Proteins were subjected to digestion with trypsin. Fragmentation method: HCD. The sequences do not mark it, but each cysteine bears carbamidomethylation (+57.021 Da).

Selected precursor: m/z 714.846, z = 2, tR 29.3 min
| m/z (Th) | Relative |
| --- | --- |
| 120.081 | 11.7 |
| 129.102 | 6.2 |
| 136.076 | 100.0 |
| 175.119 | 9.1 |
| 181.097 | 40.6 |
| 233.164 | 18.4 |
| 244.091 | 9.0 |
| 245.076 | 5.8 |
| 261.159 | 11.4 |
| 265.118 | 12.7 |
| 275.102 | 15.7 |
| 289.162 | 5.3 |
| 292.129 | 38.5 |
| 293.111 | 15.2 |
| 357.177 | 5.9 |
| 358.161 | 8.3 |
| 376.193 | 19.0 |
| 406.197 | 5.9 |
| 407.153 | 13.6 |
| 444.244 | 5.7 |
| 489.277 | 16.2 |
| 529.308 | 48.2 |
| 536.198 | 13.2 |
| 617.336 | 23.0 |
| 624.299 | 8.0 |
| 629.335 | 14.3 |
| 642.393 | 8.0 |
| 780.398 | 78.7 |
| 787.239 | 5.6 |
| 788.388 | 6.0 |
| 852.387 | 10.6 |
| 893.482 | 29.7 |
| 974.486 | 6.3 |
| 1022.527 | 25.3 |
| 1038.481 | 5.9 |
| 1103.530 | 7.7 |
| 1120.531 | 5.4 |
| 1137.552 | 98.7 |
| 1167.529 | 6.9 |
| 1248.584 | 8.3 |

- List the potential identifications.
  YQDEIYQLSNR [0.90]

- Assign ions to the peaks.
  175.119 -> y1 | 289.162 -> y2 | 376.193 -> y3 | 489.277 -> y4 | 617.336 -> y5 | 780.398 -> y6 | 893.482 -> y7 | 1022.527 -> y8 | 1137.552 -> y9 | 292.129 -> b2 | 407.153 -> b3 | 536.198 -> b4 | 1120.531 -> y9-NH3 | 1248.584 -> y10-NH3 | 624.299 -> y10-H2O²⁺ | 275.102 -> b2-NH3 | 244.091 -> internal QD | 245.076 -> internal DE | 358.161 -> internal DEI | 406.197 -> internal EIY | 136.076 -> immonium Y

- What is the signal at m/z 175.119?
  It is y1 at m/z 175.119: the last residue (R), charge 1+.